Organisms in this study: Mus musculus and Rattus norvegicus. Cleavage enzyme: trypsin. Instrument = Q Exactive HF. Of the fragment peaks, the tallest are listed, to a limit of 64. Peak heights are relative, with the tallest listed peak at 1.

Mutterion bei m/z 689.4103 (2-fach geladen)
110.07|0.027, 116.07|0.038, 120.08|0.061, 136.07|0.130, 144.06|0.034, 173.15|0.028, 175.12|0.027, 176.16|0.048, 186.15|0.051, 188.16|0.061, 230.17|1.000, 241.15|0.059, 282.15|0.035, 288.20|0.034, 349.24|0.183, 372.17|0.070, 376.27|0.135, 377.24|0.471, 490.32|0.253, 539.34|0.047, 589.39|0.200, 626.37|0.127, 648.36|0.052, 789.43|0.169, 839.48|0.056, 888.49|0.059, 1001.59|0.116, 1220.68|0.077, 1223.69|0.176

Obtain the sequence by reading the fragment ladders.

The precursor has m/z 689.4103 and charge 2+, which gives a neutral mass of 1376.806 Da.

From the C-terminus, the y series, with water plus one proton (19.018) as its origin:
y1 376.27: +357.25 = K(+229.16)
y2 539.34: +163.07 = Y
y3 626.37: +87.03 = S
y4 789.43: +163.06 = Y
y5 888.49: +99.06 = V
y6 1001.59: +113.10 = L/I
MH+ exceeds the last y ion by 376.22, corresponding to F with the terminal +229.16

Take a proton (1.007) as the start and read the b series from the N-terminus:
b1 377.24: +376.23 = F with the terminal +229.16
b2 490.32: +113.08 = L/I
b3 589.39: +99.07 = V
b5 839.48: +250.09 = a gap that fits S + Y (order open)
Between the last b ion and the whole peptide (MH+ - H2O): 520.32 = a gap that fits K(+229.16) + Y (order open)

Answer: the peptide is [TMT6plex]-FIVYSYK[TMT6plex], with calculated mass 1376.811 Da. The steps do not tell L from I, so the letters chosen there are not shown by the ladders.

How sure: 99%
Assigned peaks:
ion	m/z
Imm-F	120.08
Imm-Y	136.07
whole tag	230.17
a1	349.24
y1	376.27
b1	377.24
b2	490.32
y2	539.34
b3	589.39
y3	626.37
y4	789.43
b5	839.48
y5	888.49
y6	1001.59